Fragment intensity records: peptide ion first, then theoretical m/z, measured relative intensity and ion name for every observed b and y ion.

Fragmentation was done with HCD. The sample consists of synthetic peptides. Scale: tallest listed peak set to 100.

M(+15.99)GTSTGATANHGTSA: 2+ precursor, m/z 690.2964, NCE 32
177.0870 11 y2
205.0641 100 b2
306.1118 39 b3
329.1512 2 y7^2
335.1561 2 y4
393.1439 4 b4
472.2150 27 y5
551.2130 3 b6
586.2579 19 y6
588.2680 3 y13^2
622.2501 6 b7
657.2951 14 y7
758.3428 29 y8
829.3799 15 y9
886.4013 67 y10
987.4490 44 y11
1045.4368 3 b11
1074.4811 50 y12
1175.5287 11 y13
1232.5502 10 y14

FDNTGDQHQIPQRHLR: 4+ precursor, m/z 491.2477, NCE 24
175.1190 1 y1
263.1026 24 b2
377.1456 2 b3
395.5635 1 y9^3
403.7408 4 y6^2
438.2497 10 y10^3
460.2829 2 y7^2
495.5992 25 y12^3
524.3121 9 y8^2
529.2817 32 y13^3
567.2960 100 y14^3
592.8416 7 y9^2
605.6384 91 y15^3
650.2416 3 b6
656.8709 4 y10^2
714.3843 2 y11^2
742.8951 12 y12^2
793.4189 5 y13^2

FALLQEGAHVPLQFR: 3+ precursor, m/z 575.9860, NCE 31
175.1190 4 y1
219.1128 54 b2
322.1874 3 y2
330.6950 5 y5^2
332.1969 18 b3
448.7587 4 y7^2
450.2459 4 y3
484.2773 4 y8^2
512.7880 7 y9^2
563.3300 3 y4
577.3093 13 y10^2
641.3386 22 y11^2
660.3828 100 y5
697.8806 54 y12^2
754.4226 53 y13^2
759.4512 20 y6
789.9412 21 y14^2
896.5101 17 y7
967.5472 5 y8
1024.5687 13 y9
1153.6113 11 y10
1281.6698 3 y11

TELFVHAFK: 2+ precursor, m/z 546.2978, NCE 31
147.1128 9 y1
231.0975 100 b2
294.1812 8 y2
344.1816 18 b3
365.2183 13 y3
374.7107 3 y6^2
431.2527 16 y7^2
473.2451 1 b8^2
491.2500 4 b4
495.7740 3 y8^2
502.2773 30 y4
601.3456 29 y5
727.3774 2 b6
748.4141 51 y6
798.4145 3 b7
861.4981 64 y7
945.4828 1 b8
990.5407 5 y8

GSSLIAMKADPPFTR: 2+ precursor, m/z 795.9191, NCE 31
175.1190 7 y1
232.0928 2 b3
345.1768 8 b4
458.2609 3 b5
466.2534 2 y8^2
529.2980 3 b6
567.2922 3 y10^2
617.3406 100 y5
623.8343 2 y11^2
660.3385 2 b7
732.3675 2 y6
803.4046 4 y7
859.4706 2 b9
931.4996 4 y8
974.4976 18 b10
1062.5400 4 y9
1133.5771 8 y10
1246.6613 2 y11
1416.7191 1 b14

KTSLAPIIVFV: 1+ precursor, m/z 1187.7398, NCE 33
230.1499 5 b2
265.1547 18 y2
317.1819 3 b3
364.2231 4 y3
430.2660 10 b4
477.3072 5 y4
501.3031 100 b5
598.3559 19 b6
687.4440 39 y6
711.4399 76 b7
758.4811 5 y7
824.5240 87 b8
923.5924 78 b9
1070.6609 21 b10

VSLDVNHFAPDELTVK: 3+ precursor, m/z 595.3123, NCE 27
147.1128 2 y1
187.1077 21 b2
246.1812 1 y2
347.2289 2 y3
401.2213 7 y7^2
415.2187 2 b4
456.7323 1 b8^2
460.3130 1 y4
578.8035 3 y10^2
635.8250 6 y11^2
685.3591 9 y12^2
742.8726 35 y13^2
765.3890 1 b7
799.4147 83 y14^2
801.4352 15 y7
842.9307 100 y15^2
872.4724 8 y8
983.4945 2 b9
1019.5408 5 y9
1156.5997 1 y10

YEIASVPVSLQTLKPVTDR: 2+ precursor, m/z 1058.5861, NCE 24
175.1190 2 y1
293.1132 3 b2
406.1973 3 b3
477.2344 3 b4
564.2664 3 b5
587.3148 11 y5
663.3348 4 b6
715.4097 4 y6
727.4223 11 y13^2
776.9565 1 y14^2
820.4725 2 y15^2
855.9911 3 y16^2
912.5331 3 y17^2
1057.6000 2 y9
1059.5721 100 b10
1257.7162 3 y11
1453.8373 33 y13
1529.8574 1 b14
1639.9377 1 y15
1942.0532 1 b18

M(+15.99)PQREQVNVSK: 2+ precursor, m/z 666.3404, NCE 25
147.1128 23 y1
234.1448 100 y2
333.2133 24 y3
443.2160 6 b7^2
447.2562 35 y4
500.2375 88 b8^2
544.2964 12 y9^2
546.3246 11 y5
549.7717 72 b9^2
592.8228 5 y10^2
593.2877 36 b10^2
674.3832 5 y6
786.3563 14 b6
803.4258 4 y7
885.4247 36 b7
999.4677 29 b8
1098.5360 77 b9
1185.5681 27 b10

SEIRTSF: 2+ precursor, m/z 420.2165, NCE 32
166.0863 18 y1
217.0819 21 b2
253.1183 4 y2
354.1660 1 y3
486.2671 5 b4
510.2671 25 y4
587.3148 5 b5
623.3511 100 y5
674.3468 7 b6
752.3937 14 y6

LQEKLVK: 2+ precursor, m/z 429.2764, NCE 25
147.1128 39 y1
242.1499 47 b2
246.1812 16 y2
359.2653 11 y3
372.7343 28 y6^2
487.3603 12 y4
499.2875 8 b4
612.3715 17 b5
616.4028 100 y5
711.4399 29 b6
744.4614 33 y6

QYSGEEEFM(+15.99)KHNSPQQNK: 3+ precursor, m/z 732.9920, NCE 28
147.1128 7 y1
261.1557 10 y2
292.1292 27 b2
379.1612 5 b3
389.2143 2 y3
476.7334 12 y8^2
540.7809 5 y9^2
614.3256 24 y5
687.8328 14 y11^2
701.3577 15 y6
748.8091 2 b12^2
752.3541 15 y12^2
815.4006 16 y7
816.8754 32 y13^2
881.3967 9 y14^2
909.9074 30 y15^2
952.4595 11 y8
953.4234 100 y16^2
1025.9316 2 b17^2
1034.9551 11 y17^2
1080.5544 2 y9

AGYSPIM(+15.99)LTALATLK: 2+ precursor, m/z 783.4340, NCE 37
129.0659 20 b2
147.1128 70 y1
260.1969 50 y2
292.1292 74 b3
361.2445 67 y3
379.1612 40 b4
432.2816 72 y4
476.2140 11 b5
489.2886 6 y9^2
545.3657 49 y5
545.8307 7 y10^2
594.3571 54 y11^2
616.4028 61 y6
637.8730 11 y12^2
717.4505 100 y7
830.5346 94 y8
977.5700 87 y9
1021.5023 2 b10
1090.6541 24 y10
1187.7068 30 y11
1274.7389 4 y12